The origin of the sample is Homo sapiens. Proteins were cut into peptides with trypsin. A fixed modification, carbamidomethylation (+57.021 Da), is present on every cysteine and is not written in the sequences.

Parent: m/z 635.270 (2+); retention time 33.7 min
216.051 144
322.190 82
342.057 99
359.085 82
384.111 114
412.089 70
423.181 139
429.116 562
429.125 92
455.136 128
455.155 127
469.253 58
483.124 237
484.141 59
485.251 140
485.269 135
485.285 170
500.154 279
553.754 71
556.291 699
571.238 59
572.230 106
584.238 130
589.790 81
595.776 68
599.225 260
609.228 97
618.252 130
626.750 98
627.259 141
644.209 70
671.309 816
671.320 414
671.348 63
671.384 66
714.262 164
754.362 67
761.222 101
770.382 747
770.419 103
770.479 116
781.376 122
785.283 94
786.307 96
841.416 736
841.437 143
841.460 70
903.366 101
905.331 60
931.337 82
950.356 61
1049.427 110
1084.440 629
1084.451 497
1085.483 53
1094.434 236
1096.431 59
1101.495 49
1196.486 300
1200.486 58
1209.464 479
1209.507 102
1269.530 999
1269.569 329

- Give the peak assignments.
  y2 (322.190), b3-NH3 (412.089), b3 (429.116), b4-NH3 (483.124), y3 (485.251), b4 (500.154), y4 (556.291), b5 (599.225), prec-NH3 2+ (626.750), y5 (671.320), b6 (714.262), y6 (770.382), b7 (785.283), y7 (841.416), b8-NH3 (931.337), y8 (1084.451), prec (1269.530)

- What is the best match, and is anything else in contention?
  ANY[Phospho]AVDAYFR, probability 99%

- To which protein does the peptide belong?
  SWI/SNF-related matrix-associated actin-dependent regulator of chromatin subfamily A member 5 (SMARCA5, O60264), residues 740 to 749; the same sequence is also encoded elsewhere (other genes: 1).

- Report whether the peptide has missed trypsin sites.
  It has none.

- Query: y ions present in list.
  y2, y3, y4, y5, y6, y7 and y8.